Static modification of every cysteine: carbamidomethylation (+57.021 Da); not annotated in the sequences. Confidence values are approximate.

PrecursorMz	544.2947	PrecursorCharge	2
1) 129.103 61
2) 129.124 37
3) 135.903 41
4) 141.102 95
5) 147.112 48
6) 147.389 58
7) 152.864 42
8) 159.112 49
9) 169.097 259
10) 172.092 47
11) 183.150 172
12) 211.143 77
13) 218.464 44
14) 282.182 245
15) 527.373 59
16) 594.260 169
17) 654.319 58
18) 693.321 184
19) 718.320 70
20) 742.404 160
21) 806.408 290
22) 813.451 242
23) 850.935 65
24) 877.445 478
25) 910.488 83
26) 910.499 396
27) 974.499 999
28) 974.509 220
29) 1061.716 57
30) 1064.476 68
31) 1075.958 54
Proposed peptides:
1. IPALVNEGM(ox)K	99%
Modifications: oxidation on M9 | Chemical formula: C47H82N12O15S | Monoisotopic mass: 1086.5743 Da | Bonds covered: 6 of 9 | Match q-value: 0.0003 | Source protein: Rab5 GDP/GTP exchange factor isoform X1 (LOC113504389, A0A7E5WP38) | Residues: 136-145
Fragment annotation:
m/z 147.112: y_1 +K
m/z 594.260: y_5
m/z 693.321: y_6 +V
m/z 806.408: y_7 +L
m/z 877.445: y_8 +A
m/z 974.499: y_9 +P
m/z 211.143: b_2 +IP
m/z 282.182: b_3 +A
m/z 129.103: y_1-H2O
m/z 742.404: y_7-CH4SO
m/z 813.451: y_8-CH4SO
m/z 910.499: y_9-CH4SO
m/z 183.150: a_2
m/z 141.102: internal PA-CO
m/z 169.097: internal PA

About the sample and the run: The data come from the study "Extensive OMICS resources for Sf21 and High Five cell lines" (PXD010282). Species in the dataset: Spodoptera frugiperda and Trichoplusia ni. Digest: trypsin. Peaks come from MaxQuant's processed lists, in which most multiply charged fragments are given as 1+.